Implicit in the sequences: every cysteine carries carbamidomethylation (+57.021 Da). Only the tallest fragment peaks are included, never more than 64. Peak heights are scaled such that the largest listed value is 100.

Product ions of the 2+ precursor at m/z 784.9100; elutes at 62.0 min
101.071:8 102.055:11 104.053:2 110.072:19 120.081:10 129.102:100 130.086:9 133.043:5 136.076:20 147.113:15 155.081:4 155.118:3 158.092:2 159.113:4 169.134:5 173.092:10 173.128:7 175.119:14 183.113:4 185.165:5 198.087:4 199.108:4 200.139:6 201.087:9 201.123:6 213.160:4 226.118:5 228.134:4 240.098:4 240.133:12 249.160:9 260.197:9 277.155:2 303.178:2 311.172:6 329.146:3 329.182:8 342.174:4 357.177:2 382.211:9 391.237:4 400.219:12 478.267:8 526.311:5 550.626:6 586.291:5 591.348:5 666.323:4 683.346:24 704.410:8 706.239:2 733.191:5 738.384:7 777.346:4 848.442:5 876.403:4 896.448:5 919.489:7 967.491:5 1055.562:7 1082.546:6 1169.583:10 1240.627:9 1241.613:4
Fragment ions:
m/z 147.113: y(1) +K
m/z 260.197: y(2) +L
m/z 391.237: y(3) +M
m/z 478.267: y(4) +S
m/z 591.348: y(5) +L
m/z 848.442: y(7) +EQ
m/z 919.489: y(8) +A
m/z 1082.546: y(9) +Y
m/z 1169.583: y(10) +S
m/z 1240.627: y(11) +A
m/z 201.087: b(2) +AE
m/z 329.182: b(3) +K
m/z 400.219: b(4) +A
m/z 129.102: y(1)-H2O
m/z 130.086: y(1)-NH3
m/z 311.172: b(3)-H2O
m/z 382.211: b(4)-H2O
m/z 173.092: a(2)
m/z 329.146: int(AEQ)
m/z 101.071: imm(Q)
m/z 102.055: imm(E)
m/z 104.053: imm(M)
m/z 136.076: imm(Y)
Putative peptide: AEKASYAEQLSMLK
Chance of being right: 0.90
Alternative assignments: nothing close
Calculated mass: 1567.7916 Da
Backbone bonds with an ion: 11 of 13
Taxon: Homo sapiens
Neutral mass: 1567.805 Da

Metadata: Sample source (organism): Homo sapiens. Experimental condition: material: peripheral blood mononuclear cells; treatment: untreated control; extract: nuclear proteins; method: Q Exactive LC-MS/MS. Protease for the digest: trypsin. Ion dissociation was performed by HCD.